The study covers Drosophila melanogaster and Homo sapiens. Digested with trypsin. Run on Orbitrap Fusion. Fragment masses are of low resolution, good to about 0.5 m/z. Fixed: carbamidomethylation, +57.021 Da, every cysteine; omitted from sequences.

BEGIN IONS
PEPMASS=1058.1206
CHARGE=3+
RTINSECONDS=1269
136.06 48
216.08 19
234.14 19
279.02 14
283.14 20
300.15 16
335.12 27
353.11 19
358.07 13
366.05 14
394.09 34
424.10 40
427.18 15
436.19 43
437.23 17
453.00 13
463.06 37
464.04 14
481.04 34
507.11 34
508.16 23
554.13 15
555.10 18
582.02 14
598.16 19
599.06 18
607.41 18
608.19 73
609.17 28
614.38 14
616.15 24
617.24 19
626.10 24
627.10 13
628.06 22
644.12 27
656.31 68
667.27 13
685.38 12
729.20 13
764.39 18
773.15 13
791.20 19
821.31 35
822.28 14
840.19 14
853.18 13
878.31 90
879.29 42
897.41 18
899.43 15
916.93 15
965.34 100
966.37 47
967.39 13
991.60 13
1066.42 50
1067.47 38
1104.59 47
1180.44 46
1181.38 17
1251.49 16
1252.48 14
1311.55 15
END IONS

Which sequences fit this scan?
YDDSYFTENEDAGNQTAANTSGGGVTATTSK (99%)

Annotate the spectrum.
* 234.14 = y2
* 335.12 = y3
* 436.19 = y4
* 507.11 = y5
* 608.19 = y6
* 764.39 = y8
* 821.31 = y9
* 878.31 = y10
* 965.34 = y11
* 1066.42 = y12
* 1180.44 = y13
* 1251.49 = y14
* 897.41 = y20++
* 279.02 = b2
* 394.09 = b3
* 481.04 = b4
* 644.12 = b5
* 791.20 = b6
* 1104.59 = b20++
* 216.08 = y2-H2O
* 463.06 = b4-H2O
* 626.10 = b5-H2O
* 773.15 = b6-H2O
* 916.93 = b16-H2O++
* 366.05 = a3
* 616.15 = a5
* 136.06 = imm(Y)
* 437.23 = y4 13C
* 464.04 = b4-H2O 13C
* 609.17 = y6 13C
* 627.10 = b5-H2O 13C
* 822.28 = y9 13C
* 879.29 = y10 13C
* 966.37 = y11 13C
* 1067.47 = y12 13C
* 1181.38 = y13 13C
* 1252.48 = y14 13C